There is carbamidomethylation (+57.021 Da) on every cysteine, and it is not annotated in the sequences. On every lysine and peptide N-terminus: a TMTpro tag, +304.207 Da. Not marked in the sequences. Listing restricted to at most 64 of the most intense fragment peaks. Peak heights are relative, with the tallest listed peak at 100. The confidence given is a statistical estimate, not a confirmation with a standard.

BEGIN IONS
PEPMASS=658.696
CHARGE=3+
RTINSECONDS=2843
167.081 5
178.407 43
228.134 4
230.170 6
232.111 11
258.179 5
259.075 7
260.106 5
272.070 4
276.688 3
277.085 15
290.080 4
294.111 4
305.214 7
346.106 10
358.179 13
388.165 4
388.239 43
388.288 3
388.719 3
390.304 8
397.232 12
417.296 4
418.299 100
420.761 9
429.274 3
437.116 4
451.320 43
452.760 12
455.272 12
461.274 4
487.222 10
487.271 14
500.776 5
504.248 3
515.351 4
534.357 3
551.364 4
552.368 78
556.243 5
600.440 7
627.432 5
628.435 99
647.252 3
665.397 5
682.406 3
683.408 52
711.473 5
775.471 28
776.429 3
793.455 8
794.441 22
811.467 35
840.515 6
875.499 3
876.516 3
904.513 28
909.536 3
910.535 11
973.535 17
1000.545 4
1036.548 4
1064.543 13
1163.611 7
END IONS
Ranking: {"LPLM[Oxidation]ECVQMTK": "99%"}
Modifications: oxidation on M4 | Formula: C73[13C]14H150N16[15N]4O24S3 | Bond coverage: 10 of 10 | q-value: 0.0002 | Species: Homo sapiens | Precursor neutral mass: 1973.066 Da
What each peak is: 228.134 (int VQ), 232.111 (int CV-CO), 259.075 (int M[Oxidation]E-H2O), 260.106 (int CV), 272.070 (int EC-H2O), 276.688 (y2^2), 277.085 (int M[Oxidation]E), 290.080 (int EC), 305.214 (cleaved tag), 358.179 (int PLM[Oxidation]), 388.165 (int CVQ), 390.304 (a1), 397.232 (y4-H2O^2), 418.299 (b1), 437.116 (int M[Oxidation]EC), 451.320 (y1), 487.222 (int PLM[Oxidation]E), 515.351 (b2), 534.357 (y2-H2O), 552.368 (y2), 600.440 (a3), 628.435 (b3), 647.252 (int PLM[Oxidation]EC), 665.397 (y3-H2O), 683.408 (y3), 711.473 (b4-CH4SO), 775.471 (b4), 793.455 (y4-H2O), 794.441 (y4-NH3), 811.467 (y4), 840.515 (b5-CH4SO), 876.516 (a5), 904.513 (b5), 910.535 (y5), 1000.545 (b6-CH4SO), 1036.548 (a6), 1064.543 (b6), 1163.611 (b7)

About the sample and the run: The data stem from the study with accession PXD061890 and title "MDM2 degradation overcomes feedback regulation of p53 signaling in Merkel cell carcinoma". Organism of origin: Homo sapiens. Protease: trypsin. Acquisition: HCD on Orbitrap Fusion Lumos.